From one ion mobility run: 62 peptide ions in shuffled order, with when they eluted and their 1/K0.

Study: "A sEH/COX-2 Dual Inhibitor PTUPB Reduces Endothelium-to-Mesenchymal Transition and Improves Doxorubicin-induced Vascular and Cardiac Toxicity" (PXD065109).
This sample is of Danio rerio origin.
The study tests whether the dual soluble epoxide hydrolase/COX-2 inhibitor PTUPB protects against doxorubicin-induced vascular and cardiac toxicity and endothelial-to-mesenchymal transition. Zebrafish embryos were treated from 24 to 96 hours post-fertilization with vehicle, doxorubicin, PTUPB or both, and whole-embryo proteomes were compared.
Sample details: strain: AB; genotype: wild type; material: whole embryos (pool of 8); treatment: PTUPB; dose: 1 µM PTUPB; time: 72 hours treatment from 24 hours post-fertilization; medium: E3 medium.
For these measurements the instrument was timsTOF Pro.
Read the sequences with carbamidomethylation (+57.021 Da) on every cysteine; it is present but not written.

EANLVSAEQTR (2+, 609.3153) RT 24.5 min; 1/K0 = 0.878
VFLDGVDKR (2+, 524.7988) RT 28.8 min; 1/K0 = 0.860
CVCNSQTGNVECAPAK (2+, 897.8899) RT 21.6 min; 1/K0 = 1.031
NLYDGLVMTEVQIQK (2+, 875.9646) RT 66.6 min; 1/K0 = 1.065
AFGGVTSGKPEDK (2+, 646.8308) RT 22.3 min; 1/K0 = 0.966
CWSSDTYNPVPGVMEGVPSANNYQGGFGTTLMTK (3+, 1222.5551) RT 66.2 min; 1/K0 = 1.087
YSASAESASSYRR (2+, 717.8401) RT 20.6 min; 1/K0 = 0.983
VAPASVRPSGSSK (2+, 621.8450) RT 19.1 min; 1/K0 = 0.901
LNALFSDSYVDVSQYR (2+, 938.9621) RT 64.6 min; 1/K0 = 1.104
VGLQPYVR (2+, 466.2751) RT 31.7 min; 1/K0 = 0.802
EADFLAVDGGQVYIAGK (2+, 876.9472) RT 61.2 min; 1/K0 = 1.077
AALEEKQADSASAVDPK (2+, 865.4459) RT 23.5 min; 1/K0 = 1.094
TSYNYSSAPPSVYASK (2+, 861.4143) RT 43.4 min; 1/K0 = 1.066
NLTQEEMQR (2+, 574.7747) RT 22.7 min; 1/K0 = 0.865
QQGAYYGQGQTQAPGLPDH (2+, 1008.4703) RT 41.3 min; 1/K0 = 1.102
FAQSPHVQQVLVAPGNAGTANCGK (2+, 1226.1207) RT 62.6 min; 1/K0 = 1.260
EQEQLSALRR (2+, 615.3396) RT 24.6 min; 1/K0 = 0.897
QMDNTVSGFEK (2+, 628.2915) RT 27.8 min; 1/K0 = 0.859
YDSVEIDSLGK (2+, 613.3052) RT 51.1 min; 1/K0 = 0.898
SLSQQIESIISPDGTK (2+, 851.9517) RT 66.9 min; 1/K0 = 1.024
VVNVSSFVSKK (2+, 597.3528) RT 32.2 min; 1/K0 = 0.884
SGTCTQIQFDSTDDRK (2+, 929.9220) RT 26.5 min; 1/K0 = 1.068
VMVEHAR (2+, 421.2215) RT 17.2 min; 1/K0 = 0.761
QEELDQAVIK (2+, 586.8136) RT 30.3 min; 1/K0 = 0.868
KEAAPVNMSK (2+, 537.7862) RT 19.9 min; 1/K0 = 0.807
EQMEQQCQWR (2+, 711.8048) RT 24.6 min; 1/K0 = 0.897
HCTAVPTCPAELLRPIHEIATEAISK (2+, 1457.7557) RT 69.0 min; 1/K0 = 1.428
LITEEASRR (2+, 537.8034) RT 20.6 min; 1/K0 = 0.844
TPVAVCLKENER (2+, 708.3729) RT 27.0 min; 1/K0 = 0.979
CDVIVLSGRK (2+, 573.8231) RT 28.5 min; 1/K0 = 0.890
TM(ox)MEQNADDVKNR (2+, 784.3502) RT 19.2 min; 1/K0 = 1.011
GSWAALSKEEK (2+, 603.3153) RT 26.9 min; 1/K0 = 0.932
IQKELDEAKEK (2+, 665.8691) RT 18.7 min; 1/K0 = 0.940
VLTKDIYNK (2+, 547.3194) RT 23.7 min; 1/K0 = 0.859
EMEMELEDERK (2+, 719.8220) RT 27.8 min; 1/K0 = 0.967
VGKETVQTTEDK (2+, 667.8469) RT 17.8 min; 1/K0 = 0.923
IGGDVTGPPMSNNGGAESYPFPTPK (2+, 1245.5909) RT 57.3 min; 1/K0 = 1.235
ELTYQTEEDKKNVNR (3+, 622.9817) RT 21.3 min; 1/K0 = 0.841
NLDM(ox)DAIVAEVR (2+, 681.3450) RT 55.8 min; 1/K0 = 0.924
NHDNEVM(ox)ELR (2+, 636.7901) RT 21.4 min; 1/K0 = 0.909
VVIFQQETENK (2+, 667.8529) RT 54.3 min; 1/K0 = 0.898
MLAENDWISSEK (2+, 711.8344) RT 56.9 min; 1/K0 = 0.939
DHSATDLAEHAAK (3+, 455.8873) RT 21.5 min; 1/K0 = 0.750
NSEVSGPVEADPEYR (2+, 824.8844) RT 41.1 min; 1/K0 = 0.980
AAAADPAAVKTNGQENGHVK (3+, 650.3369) RT 20.3 min; 1/K0 = 0.896
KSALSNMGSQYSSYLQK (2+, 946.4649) RT 64.6 min; 1/K0 = 1.098
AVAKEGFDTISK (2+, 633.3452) RT 25.7 min; 1/K0 = 0.921
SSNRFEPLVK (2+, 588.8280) RT 28.8 min; 1/K0 = 0.887
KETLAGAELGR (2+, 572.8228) RT 25.4 min; 1/K0 = 0.862
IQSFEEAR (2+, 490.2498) RT 24.4 min; 1/K0 = 0.804
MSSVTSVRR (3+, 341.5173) RT 19.9 min; 1/K0 = 0.674
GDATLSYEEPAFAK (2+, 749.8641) RT 53.6 min; 1/K0 = 0.976
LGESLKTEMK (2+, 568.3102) RT 25.7 min; 1/K0 = 0.894
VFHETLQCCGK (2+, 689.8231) RT 24.1 min; 1/K0 = 0.948
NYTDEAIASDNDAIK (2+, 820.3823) RT 43.3 min; 1/K0 = 0.998
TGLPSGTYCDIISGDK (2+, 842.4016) RT 55.4 min; 1/K0 = 1.023
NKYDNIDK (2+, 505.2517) RT 18.1 min; 1/K0 = 0.789
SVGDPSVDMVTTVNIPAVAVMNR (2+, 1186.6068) RT 66.8 min; 1/K0 = 1.238
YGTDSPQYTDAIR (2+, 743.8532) RT 44.8 min; 1/K0 = 0.965
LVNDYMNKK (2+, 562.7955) RT 22.9 min; 1/K0 = 0.871
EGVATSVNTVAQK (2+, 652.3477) RT 25.2 min; 1/K0 = 0.919
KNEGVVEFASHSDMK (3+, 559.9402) RT 28.1 min; 1/K0 = 0.830